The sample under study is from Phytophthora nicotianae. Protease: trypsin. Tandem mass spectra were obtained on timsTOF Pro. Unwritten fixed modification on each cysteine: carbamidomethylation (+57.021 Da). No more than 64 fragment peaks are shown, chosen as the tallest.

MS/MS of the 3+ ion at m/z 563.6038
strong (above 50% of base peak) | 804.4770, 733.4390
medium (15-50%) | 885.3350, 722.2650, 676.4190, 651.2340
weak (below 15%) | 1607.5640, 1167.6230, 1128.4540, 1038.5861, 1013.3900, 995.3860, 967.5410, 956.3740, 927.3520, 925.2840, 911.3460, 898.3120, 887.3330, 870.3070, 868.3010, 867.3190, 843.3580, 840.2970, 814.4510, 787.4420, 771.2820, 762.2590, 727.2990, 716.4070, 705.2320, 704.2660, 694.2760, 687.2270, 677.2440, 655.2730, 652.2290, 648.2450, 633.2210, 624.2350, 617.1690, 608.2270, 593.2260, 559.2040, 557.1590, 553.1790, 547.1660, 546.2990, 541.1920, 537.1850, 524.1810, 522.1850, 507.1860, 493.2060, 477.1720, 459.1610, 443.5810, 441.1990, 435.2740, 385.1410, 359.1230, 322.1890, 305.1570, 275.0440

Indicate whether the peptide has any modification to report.
No reportable modification.

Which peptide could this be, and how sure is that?
NDEYEAYAGLQLFR (very high, 99%)

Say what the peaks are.
322.1890 [y2] | 359.1230 [b3] | 435.2740 [y3] | 522.1850 [b4] | 537.1850 [int DEYE] | 633.2210 [b5-18] | 651.2340 [b5] | 676.4190 [y5] | 694.2760 [a6] | 716.4070 [y6-17] | 722.2650 [b6] | 733.4390 [y6] | 804.4770 [y7] | 867.3190 [b7-18] | 868.3010 [b7-17] | 885.3350 [b7] | 956.3740 [b8] | 967.5410 [y8] | 995.3860 [b9-18] | 1013.3900 [b9] | 1038.5861 [y9] | 1167.6230 [y10]